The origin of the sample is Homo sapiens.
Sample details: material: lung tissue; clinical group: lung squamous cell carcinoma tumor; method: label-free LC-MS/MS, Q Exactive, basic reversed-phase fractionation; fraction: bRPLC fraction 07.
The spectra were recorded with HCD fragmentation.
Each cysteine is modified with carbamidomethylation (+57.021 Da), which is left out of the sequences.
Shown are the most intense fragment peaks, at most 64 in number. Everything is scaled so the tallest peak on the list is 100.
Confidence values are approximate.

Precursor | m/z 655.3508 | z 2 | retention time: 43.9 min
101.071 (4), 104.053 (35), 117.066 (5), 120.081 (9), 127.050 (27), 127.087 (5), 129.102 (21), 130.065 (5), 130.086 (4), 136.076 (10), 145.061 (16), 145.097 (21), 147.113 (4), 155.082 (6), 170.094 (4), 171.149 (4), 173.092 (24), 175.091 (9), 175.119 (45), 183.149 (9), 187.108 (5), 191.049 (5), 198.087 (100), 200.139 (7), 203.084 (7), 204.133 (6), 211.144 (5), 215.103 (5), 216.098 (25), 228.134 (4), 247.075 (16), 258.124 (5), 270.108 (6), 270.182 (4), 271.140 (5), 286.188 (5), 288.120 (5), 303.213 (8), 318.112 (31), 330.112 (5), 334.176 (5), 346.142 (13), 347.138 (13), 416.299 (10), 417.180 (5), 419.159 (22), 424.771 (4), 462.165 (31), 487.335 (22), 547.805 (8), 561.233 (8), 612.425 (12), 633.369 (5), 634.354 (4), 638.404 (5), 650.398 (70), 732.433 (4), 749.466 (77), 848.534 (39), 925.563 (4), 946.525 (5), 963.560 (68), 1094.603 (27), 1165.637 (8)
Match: [Carbamyl]-TAMDVVYALKR, firm
Mods: carbamylation on the N-terminus
Elemental formula: C57H96N16O17S
Theoretical neutral mass: 1308.6860 Da
Bonds covered: 10 of 10
Order not fixed by the main ion series: none
Ions assigned: 104.05 -> imm. M, 117.07 -> a1, 136.08 -> imm. Y, 145.06 -> b1, 175.09 -> int(AM-CO), 175.12 -> y1, 187.11 -> int(DV-CO), 198.09 -> b2-H2O, 203.08 -> int(AM), 215.10 -> int(DV), 216.10 -> b2, 247.08 -> int(MD), 286.19 -> y2-NH3, 303.21 -> y2, 318.11 -> int(AMD), 334.18 -> int(VYA), 346.14 -> int(MDV), 347.14 -> b3, 416.30 -> y3, 417.18 -> int(AMDV), 424.77 -> y7^2, 462.17 -> b4, 487.34 -> y4, 547.81 -> y9^2, 561.23 -> b5, 633.37 -> y5-NH3, 650.40 -> y5, 732.43 -> y6-NH3, 749.47 -> y6, 848.53 -> y7, 963.56 -> y8, 1094.60 -> y9, 1165.64 -> y10